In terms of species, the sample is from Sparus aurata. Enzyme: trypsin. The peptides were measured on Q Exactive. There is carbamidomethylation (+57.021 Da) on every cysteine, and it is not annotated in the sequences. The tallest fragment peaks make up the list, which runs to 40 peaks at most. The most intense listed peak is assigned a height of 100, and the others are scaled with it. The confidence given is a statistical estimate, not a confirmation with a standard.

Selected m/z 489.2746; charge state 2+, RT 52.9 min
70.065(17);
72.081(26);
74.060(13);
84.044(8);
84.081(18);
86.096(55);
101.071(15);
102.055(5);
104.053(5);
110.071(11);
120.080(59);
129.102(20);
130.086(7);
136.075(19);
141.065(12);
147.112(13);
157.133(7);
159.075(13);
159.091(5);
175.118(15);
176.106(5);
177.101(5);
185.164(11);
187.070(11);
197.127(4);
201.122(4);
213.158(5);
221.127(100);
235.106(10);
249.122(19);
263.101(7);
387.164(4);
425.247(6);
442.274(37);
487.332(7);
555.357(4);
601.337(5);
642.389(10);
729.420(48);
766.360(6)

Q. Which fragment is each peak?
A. 175.118 y1 | 442.274 y4 | 555.357 y5 | 642.389 y6 | 729.420 y7 | 249.122 b2 | 425.247 y4-17 | 74.060 a1 | 221.127 a2 | 197.127 int(PV) | 201.122 int(SI) | 235.106 int(FS) | 70.065 imm. P | 72.081 imm. V | 86.096 imm. L/I | 120.080 imm. F

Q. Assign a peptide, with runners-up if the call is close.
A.
  TFSSIPVAR, very strong, 99%

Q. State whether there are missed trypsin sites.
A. None were missed.

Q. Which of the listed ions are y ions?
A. y1, y4, y5, y6 and y7.